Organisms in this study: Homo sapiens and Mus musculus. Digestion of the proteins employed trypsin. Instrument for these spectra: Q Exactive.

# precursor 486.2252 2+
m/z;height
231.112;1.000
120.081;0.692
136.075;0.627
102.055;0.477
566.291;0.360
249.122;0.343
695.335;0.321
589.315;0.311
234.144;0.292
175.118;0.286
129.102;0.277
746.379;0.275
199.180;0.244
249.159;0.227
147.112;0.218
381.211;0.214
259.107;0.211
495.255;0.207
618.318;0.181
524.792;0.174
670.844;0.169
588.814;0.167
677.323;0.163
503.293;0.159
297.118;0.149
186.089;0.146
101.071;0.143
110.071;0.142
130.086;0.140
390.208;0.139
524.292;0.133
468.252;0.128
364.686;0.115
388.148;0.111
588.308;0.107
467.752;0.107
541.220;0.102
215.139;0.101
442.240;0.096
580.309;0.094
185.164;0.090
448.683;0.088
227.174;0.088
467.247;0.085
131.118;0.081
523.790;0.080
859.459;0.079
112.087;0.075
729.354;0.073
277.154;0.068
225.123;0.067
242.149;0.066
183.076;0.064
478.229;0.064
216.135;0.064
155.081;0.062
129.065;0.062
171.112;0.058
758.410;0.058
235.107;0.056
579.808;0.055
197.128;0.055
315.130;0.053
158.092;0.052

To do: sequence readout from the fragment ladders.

Charge 2+ and m/z 486.2252 put the neutral mass of the precursor at 970.436 Da.

y ions, from the C-terminus, starting at water plus a proton (19.018):
y1 147.112: +128.094 = K
y2 234.144: +87.032 = S
y3 381.211: +147.067 = F
y4 495.255: +114.044 = N
y5 566.291: +71.036 = A
y6 695.335: +129.044 = E
Remaining mass between the last y ion and MH+: 276.11 = a gap (could be E + F, in either order)

These singly charged ions give only part of the sequence: {276.11}EANFSK.

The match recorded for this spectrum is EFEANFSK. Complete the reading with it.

EF accounts for the 276.11 gap (calc. 276.111).
Peptide mass: 970.440 Da (calculated).

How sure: almost certain, 99%
Ions assigned: 102.055 = a1, 120.081 = Imm-F, 129.102 = y1-H2O, 130.086 = y1-NH3, 147.112 = y1, 216.135 = y2-H2O, 234.144 = y2, 249.122 = a2, 259.107 = b2-H2O, 297.118 = int EAN-H2O, 315.130 = int EAN, 381.211 = y3, 388.148 = b3-H2O, 478.229 = y4-NH3, 495.255 = y4, 566.291 = y5, 677.323 = y6-H2O, 695.335 = y6
Likely interfering peptide: ILQDIASGR, 2+, precursor 486.78. Ions: 175.118 = y1, 227.174 = b2, 390.208 = y4, 503.293 = y5, 618.318 = y6, 746.379 = y7, 859.459 = y8